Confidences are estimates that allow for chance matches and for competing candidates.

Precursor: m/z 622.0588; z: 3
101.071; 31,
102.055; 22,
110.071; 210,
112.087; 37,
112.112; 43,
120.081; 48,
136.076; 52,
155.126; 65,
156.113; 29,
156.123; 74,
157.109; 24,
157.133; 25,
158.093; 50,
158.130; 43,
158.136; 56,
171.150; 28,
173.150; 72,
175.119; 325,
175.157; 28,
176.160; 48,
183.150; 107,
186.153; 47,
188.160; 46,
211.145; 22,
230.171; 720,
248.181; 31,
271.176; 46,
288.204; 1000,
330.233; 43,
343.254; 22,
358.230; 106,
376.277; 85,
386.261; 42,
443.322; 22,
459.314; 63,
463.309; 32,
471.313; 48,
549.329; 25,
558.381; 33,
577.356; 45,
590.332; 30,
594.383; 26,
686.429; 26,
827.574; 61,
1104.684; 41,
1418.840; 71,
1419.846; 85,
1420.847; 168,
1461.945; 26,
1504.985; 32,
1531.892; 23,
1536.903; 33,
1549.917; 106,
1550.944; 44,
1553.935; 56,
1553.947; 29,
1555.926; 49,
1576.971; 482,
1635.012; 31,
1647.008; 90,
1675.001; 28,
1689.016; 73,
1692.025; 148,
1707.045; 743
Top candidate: [TMT6plex]-QIK[TMT6plex]FEK[TMT6plex]DLR - almost certain
Modifications: a TMT 6/10/11-plex tag on the N-terminus, a TMT 6/10/11-plex tag on K3 and a TMT 6/10/11-plex tag on K6
Molecular formula: C77[13C]12H149N18[15N]3O21
Precursor error: -0.3 ppm
Share of listed intensity explained: 48%
Cleavages seen: 6 of 8
Protein match: Small ribosomal subunit protein mS38 (AURKAIP1, Q9NWT8)
Location: 166-174
Species: Homo sapiens
Precursor neutral mass: 1863.155 Da
Order not fixed by the main ion series: K3-E5
Fragment assignments:
288.204 y2
230.171 cleaved tag
1576.971 b7
175.119 y1
358.230 b1
158.093 y1-NH3
471.313 b2
120.081 imm F
271.176 y2-NH3
330.233 a1
1104.684 b5
112.087 imm R-NH3
101.071 imm Q
1461.945 b6
157.109 y1-H2O
102.055 imm E
443.322 a2

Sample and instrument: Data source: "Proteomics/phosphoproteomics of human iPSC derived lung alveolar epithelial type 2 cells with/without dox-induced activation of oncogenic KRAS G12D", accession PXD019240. Sample origin: Homo sapiens. Experimental condition: strain: iPSC line with NKX2-1 GFP and SFTPC tdTomato reporters; material: iPSC-derived alveolar epithelial type 2 cells; genotype: doxycycline-inducible KRAS G12D in AAVS1; extract: whole proteome; tmt mix: doxycycline vs vehicle. The protease here was trypsin. Spectra were acquired on Q Exactive HF-X. The peak lists were processed by MaxQuant, which moves fragments of known charge to their 1+ m/z.